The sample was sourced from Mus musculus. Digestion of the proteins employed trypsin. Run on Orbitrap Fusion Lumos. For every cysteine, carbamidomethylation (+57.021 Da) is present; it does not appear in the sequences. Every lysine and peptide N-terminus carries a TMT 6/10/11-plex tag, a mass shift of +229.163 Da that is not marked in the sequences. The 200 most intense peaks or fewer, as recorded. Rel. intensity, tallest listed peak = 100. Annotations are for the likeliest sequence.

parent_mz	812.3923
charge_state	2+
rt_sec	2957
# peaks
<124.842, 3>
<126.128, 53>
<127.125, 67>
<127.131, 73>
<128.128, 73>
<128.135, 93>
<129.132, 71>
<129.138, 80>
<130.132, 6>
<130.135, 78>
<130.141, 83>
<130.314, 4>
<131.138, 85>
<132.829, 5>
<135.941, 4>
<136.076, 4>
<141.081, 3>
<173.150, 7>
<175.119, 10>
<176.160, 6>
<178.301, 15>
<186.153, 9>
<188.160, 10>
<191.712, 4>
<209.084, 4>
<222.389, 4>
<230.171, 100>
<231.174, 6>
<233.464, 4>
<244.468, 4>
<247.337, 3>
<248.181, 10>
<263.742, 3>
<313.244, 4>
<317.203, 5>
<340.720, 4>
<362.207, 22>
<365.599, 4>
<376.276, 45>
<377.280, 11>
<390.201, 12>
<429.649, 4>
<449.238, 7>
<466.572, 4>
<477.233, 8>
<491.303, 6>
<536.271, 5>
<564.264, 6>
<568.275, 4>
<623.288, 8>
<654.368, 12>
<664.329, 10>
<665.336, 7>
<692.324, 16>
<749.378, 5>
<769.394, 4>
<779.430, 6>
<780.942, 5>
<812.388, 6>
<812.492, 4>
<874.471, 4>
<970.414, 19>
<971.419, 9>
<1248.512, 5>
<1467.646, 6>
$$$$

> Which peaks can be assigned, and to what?
- 376.276: y_1 +K
- 491.303: y_2 +D
- 654.368: y_3 +Y
- 769.394: y_4 +D
- 390.201: b_1 +C
- 477.233: b_2 +S
- 564.264: b_3 +S
- 692.324: b_4 +Q
- 970.414: b_6 +YD
- 1248.512: b_8 +YD
- 362.207: a_1
- 449.238: a_2
- 536.271: a_3
- 664.329: a_4
- 812.388: prec++
- 136.076: Imm-Y
- 230.171: tag ion
- 126.128: reporter ion
- 127.125: reporter ion
- 127.131: reporter ion
- 128.128: reporter ion
- 128.135: reporter ion
- 129.132: reporter ion
- 129.138: reporter ion
- 130.132: reporter ion
- 130.135: reporter ion
- 130.141: reporter ion
- 131.138: reporter ion
- 231.174: tag ion M+1
- 377.280: y_1 M+1
- 665.336: a_4 M+1
- 971.419: b_6 M+1

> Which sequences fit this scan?
CSSQYDYDK
How sure: 0.99
Runners-up: none

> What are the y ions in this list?
y1, y2, y3 and y4.

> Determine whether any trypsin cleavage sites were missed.
There are none.

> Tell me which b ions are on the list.
b1, b2, b3, b4, b6 and b8.